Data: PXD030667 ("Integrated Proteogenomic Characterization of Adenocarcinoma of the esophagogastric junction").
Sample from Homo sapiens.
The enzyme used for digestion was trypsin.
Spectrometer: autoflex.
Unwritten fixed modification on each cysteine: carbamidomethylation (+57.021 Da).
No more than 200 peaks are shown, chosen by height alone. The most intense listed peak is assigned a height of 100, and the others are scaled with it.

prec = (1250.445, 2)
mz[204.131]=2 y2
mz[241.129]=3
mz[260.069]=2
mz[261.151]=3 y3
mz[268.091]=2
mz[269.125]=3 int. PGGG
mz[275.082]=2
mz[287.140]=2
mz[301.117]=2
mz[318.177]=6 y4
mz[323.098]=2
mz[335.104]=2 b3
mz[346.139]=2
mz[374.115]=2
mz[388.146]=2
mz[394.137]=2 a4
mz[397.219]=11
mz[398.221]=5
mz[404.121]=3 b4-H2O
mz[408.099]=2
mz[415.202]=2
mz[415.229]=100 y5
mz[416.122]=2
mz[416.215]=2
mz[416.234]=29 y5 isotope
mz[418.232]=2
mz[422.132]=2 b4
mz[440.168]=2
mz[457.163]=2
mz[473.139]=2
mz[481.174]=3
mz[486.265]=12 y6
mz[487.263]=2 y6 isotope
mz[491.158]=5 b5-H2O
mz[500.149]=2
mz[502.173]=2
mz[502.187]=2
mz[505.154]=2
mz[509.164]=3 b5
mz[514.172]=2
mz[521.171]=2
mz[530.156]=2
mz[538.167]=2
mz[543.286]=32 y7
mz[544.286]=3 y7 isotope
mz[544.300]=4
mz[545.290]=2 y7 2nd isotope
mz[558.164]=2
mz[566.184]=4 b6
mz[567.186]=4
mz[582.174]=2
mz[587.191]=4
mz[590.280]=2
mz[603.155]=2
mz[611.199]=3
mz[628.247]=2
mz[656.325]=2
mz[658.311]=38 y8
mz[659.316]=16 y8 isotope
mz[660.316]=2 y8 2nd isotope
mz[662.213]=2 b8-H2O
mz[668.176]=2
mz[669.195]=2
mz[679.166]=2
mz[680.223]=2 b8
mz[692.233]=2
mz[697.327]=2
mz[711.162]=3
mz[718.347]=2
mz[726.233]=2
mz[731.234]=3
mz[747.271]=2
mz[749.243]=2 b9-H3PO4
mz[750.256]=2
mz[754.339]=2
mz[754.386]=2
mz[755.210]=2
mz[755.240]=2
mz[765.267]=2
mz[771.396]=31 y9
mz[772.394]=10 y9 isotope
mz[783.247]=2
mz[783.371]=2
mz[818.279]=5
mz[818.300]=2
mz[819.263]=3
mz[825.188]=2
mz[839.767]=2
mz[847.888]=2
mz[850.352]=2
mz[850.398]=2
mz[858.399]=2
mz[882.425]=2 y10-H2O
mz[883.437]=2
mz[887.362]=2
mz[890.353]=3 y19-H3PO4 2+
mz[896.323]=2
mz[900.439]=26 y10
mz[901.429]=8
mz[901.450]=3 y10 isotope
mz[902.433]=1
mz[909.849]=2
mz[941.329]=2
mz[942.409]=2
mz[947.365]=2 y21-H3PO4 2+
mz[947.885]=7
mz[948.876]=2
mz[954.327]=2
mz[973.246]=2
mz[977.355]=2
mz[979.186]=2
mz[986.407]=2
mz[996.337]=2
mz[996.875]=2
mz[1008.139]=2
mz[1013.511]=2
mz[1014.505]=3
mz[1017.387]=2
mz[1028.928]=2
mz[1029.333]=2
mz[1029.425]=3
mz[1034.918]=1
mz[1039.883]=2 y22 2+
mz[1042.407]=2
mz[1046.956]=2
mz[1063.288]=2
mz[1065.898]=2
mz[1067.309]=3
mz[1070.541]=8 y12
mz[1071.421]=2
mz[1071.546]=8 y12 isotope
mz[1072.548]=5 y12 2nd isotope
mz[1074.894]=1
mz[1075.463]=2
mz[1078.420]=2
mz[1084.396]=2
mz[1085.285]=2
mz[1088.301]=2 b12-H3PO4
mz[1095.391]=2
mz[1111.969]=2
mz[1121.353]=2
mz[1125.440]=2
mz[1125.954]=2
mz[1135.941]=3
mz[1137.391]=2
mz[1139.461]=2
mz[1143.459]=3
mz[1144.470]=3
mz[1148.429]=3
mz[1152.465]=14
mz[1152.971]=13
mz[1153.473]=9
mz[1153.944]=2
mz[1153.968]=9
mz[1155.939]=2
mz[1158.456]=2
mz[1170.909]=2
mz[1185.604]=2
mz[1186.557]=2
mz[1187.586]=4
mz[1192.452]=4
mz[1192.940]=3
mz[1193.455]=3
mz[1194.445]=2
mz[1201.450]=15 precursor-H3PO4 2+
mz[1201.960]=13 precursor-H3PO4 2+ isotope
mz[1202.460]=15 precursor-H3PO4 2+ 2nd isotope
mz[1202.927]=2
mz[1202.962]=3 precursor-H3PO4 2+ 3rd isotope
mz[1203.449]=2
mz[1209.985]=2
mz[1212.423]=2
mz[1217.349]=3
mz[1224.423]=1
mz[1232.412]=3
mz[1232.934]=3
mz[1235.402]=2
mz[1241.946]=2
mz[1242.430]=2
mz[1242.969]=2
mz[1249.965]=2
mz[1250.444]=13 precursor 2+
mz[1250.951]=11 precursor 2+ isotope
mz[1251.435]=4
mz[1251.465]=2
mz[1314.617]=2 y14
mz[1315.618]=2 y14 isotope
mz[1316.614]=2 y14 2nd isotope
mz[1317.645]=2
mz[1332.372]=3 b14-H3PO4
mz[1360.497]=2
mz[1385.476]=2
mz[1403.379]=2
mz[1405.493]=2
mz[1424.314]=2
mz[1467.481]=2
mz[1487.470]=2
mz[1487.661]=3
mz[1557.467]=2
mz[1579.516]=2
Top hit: CSSSSGGGS[Phospho]S[Phospho]GDEDGLELDGAPGGGK
Estimated confidence: confident, 99%
Mods: phosphorylation on S9 and phosphorylation on S10; Theoretical neutral mass: 2498.8782 Da; Explained intensity: 55%; Bond coverage: 16 of 25; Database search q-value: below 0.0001; Source protein: Protein RCC2 (RCC2, Q9P258); Position in protein: 42-67; Species: Homo sapiens; Precursor neutral mass: 2498.875 Da